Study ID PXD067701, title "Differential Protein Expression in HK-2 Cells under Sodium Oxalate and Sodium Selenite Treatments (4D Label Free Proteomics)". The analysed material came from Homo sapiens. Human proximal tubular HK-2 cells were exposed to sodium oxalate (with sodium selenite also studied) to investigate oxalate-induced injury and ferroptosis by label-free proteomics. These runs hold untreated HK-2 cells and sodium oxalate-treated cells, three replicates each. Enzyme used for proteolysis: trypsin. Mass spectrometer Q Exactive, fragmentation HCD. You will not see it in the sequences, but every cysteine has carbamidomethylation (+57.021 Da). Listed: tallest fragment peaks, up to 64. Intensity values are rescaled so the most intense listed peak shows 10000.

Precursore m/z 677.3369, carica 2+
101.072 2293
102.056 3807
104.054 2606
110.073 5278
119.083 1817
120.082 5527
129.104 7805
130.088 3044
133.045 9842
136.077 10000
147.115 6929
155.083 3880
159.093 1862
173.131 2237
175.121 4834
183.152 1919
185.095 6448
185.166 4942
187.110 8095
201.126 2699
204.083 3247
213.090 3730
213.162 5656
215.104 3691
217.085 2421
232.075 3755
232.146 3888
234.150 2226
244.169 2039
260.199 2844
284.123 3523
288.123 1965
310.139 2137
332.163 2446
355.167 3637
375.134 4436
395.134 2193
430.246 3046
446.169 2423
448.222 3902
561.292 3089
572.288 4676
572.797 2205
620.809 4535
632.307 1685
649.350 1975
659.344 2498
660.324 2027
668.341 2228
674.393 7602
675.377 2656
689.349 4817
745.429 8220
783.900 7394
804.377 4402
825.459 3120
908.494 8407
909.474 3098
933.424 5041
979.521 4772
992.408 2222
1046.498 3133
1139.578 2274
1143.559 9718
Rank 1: DVCAYAGSGNVLK - 0.99
Molecular formula: C57H92N16O20S | Calculated monoisotopic mass: 1352.6395 Da | Mass error: +14.6 ppm | Share of listed intensity explained: 35% | Protein match: 26S proteasome non-ATPase regulatory subunit 2 (PSMD2, Q13200) | Position in protein: 596-608 | Neutral mass: 1352.659 Da | Termini: one end was not made by the enzyme
Peak assignments: 147.115: y1 | 260.199: y2 | 674.393: y7 | 745.429: y8 | 908.494: y9 | 979.521: y10 | 1139.578: y11 | 215.104: b2 | 375.134: b3 | 446.169: b4 | 129.104: y1-H2O | 130.088: y1-NH3 | 187.110: a2 | 133.045: immonium C(cam) | 136.077: immonium Y